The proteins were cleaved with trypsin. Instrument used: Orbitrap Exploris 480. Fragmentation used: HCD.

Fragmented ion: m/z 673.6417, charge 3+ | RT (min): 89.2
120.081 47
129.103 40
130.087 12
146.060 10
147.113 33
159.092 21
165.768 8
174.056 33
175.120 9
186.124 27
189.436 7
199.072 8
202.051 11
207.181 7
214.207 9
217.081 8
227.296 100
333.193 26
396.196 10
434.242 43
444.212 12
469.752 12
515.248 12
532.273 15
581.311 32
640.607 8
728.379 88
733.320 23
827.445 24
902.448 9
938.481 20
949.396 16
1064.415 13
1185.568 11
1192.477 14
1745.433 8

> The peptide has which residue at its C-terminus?
K, that is, lysine.

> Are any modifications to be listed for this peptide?
Yes, specifically dioxidation on W6.

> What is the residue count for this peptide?
The peptide is 16 residues long.

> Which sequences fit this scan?
GKEEAW[Dioxidation]TDDQVFFTWK
Confidence in the match: 90%

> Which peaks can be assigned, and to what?
728.38 y(5), 120.08 immonium F, 434.24 y(3), 129.10 y(1)-H2O, 147.11 y(1), 581.31 y(4), 186.12 b(2), 333.19 y(2), 827.45 y(6), 733.32 b(6), 159.09 immonium W, 938.48 y(7)-NH3, 949.40 b(8), 1192.48 b(10), 1064.42 b(9), 515.25 b(5), 444.21 b(4), 130.09 y(1)-NH3, 1185.57 y(9), 396.20 int. FFT, 199.07 int. TD-H2O, 217.08 int. TD